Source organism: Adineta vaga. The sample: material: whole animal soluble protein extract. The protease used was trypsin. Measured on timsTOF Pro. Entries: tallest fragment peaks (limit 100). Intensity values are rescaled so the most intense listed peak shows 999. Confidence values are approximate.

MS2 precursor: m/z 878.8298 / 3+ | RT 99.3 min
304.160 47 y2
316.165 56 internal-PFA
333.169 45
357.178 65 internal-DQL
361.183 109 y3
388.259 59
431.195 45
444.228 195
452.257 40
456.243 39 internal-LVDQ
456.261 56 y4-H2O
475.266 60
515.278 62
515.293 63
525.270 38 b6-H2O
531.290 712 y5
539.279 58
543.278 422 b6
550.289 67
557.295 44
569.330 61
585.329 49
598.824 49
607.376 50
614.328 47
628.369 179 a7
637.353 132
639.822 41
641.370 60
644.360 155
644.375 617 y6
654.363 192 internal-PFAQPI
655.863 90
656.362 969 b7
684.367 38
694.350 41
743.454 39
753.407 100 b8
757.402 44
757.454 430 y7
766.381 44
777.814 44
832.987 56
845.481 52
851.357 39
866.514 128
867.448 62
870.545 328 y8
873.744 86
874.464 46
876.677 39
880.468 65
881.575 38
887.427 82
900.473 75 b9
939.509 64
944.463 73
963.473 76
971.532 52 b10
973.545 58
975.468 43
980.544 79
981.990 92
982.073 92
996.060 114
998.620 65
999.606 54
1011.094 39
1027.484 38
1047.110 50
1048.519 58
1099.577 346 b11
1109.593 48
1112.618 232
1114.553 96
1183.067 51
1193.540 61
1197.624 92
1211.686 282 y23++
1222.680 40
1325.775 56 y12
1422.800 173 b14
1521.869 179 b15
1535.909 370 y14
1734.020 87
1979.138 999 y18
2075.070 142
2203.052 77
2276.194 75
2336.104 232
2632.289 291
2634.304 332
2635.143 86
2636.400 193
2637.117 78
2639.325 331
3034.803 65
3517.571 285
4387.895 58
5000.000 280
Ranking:
1. VIASDGIPFAQPILVDQLIIGLGER (high)
Calculated mass: 2633.4792 Da
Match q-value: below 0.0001
Protein match: Plastocyanin-like domain-containing protein (KXQ929_LOCUS48995, A0A820LWE7)
Observed mass: 2633.468 Da
Order taken from the database: V1-I2, A3-G6, P12-I13, D16-Q17, G21-L22, E24-R25